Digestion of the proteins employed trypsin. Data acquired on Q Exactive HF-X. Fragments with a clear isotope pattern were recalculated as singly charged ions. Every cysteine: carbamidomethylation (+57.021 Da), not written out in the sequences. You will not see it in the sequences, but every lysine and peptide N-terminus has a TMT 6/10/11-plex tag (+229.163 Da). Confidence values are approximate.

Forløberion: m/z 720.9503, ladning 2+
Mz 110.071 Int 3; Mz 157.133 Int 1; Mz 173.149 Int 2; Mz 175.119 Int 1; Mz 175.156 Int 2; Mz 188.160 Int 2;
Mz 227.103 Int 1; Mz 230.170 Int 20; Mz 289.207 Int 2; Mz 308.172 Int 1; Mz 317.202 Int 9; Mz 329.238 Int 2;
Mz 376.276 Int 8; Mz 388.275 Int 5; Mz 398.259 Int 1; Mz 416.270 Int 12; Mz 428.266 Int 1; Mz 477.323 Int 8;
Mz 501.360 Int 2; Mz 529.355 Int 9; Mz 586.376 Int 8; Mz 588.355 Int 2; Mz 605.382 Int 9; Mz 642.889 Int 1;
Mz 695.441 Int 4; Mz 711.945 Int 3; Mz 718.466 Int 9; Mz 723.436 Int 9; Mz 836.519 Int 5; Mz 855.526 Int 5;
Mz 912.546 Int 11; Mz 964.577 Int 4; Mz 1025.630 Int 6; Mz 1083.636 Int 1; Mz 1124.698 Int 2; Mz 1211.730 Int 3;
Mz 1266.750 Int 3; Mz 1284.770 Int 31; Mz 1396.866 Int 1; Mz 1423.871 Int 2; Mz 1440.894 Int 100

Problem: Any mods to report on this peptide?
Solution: Nope.

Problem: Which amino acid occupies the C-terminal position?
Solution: K, that is, lysine.

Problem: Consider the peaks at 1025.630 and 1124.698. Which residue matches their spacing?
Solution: Here the gap is 99.068, a match for valine (V) with its residue mass of 99.068.

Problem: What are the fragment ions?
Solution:
376.276 → y1+
477.323 → y2+
605.382 → y3+
718.466 → y4+
855.526 → y5+
428.266 → y5++
912.546 → y6+
1025.630 → y7+
1124.698 → y8+
317.202 → b1+
416.270 → b2+
529.355 → b3+
586.376 → b4+
723.436 → b5+
836.519 → b6+
964.577 → b7+
588.355 → y3-NH3+
398.259 → b2-H2O+
289.207 → a1+
388.275 → a2+
501.360 → a3+
695.441 → a5+
711.945 → p-H2O++
1440.894 → p+
308.172 → int(IGH)
110.071 → H immonium
230.170 → whole tag

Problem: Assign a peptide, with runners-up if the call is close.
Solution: SVIGHLQTK [high]

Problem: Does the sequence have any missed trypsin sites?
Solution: No site was missed.

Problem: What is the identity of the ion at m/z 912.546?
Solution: The peak at m/z 912.546 is the ion y6+, which here means the last 6 residues (GHLQTK), charge 1+.